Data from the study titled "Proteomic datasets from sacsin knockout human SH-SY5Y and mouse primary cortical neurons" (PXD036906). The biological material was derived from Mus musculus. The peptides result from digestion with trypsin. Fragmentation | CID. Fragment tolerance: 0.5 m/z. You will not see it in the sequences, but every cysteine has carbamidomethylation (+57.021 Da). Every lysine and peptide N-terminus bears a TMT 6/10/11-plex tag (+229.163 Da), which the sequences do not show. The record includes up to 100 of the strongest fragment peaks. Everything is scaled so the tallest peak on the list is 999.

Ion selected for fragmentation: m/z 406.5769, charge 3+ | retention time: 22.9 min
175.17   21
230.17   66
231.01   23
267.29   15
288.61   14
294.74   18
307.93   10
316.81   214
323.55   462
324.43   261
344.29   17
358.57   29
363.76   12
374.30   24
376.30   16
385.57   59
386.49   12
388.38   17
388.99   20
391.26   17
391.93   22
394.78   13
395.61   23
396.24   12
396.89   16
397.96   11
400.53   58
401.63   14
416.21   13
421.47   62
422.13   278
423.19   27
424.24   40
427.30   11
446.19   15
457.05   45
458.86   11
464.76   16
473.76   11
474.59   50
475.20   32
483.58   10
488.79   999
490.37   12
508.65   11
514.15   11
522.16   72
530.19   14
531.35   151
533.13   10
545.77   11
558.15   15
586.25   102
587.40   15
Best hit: GGLETSLRR
Chance of being right: 0.95
Formula: C48[13C]4H93N16[15N]O16
Monoisotopic mass: 1216.7091 Da
Error: -0.2 ppm
Fragment matches:
  175.17 y1
  316.81 y5^2
  531.35 y4
  586.25 b4
  587.40 b4 13C